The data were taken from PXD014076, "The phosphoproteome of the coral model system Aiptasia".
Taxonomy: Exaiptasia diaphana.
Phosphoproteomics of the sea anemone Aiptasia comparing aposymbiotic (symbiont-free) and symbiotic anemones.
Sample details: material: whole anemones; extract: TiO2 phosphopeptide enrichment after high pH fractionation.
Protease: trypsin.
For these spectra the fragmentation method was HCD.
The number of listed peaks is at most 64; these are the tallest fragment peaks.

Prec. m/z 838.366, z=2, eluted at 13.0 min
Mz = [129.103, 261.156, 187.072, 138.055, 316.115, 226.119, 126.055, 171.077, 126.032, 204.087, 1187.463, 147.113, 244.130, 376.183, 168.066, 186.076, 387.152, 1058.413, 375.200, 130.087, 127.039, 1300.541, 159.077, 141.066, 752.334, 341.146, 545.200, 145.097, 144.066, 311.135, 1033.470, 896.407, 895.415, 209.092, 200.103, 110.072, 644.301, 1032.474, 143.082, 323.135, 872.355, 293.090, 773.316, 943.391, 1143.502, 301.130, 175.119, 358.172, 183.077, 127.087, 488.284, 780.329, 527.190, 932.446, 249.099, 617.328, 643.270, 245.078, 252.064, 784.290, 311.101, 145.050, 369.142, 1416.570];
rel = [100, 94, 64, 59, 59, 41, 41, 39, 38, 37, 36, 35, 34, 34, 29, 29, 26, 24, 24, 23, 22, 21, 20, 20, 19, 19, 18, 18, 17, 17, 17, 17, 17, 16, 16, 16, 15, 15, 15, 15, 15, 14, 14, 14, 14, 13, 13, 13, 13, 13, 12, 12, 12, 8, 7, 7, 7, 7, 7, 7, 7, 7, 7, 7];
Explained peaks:
y1-H2O	129.103
y2	261.156
b2	187.072
b3	316.115
b10	1187.463
y1	147.113
y2-NH3	244.130
b4	387.152
b9	1058.413
y3	375.200
y1-NH3	130.087
b11	1300.541
a2	159.077
a7	752.334
int(HYDE)	545.200
y8 isotope	1033.470
y7	895.415
int(AQ)	200.103
immonium H	110.072
y8	1032.474
b8	943.391
y9-NH3	1143.502
int(HY)	301.130
y3-NH3	358.172
y4	488.284
b7	780.329
y5	617.328
b6	643.270
int(DE)	245.078
b4-H2O	369.142
Match: ADEAQQHYDEINNK picked at isotope +1
Estimated confidence: highly likely
Chemical formula: C69H103N21O28 | Explained intensity: 54% | Bonds covered: 11 of 13 | Source protein: Tropomyosin (A0A913Y901) | Residues: 113-126 | Species: Exaiptasia diaphana | Neutral mass: 1674.717 Da (M+1 peak) | Order taken from the database: A1-D2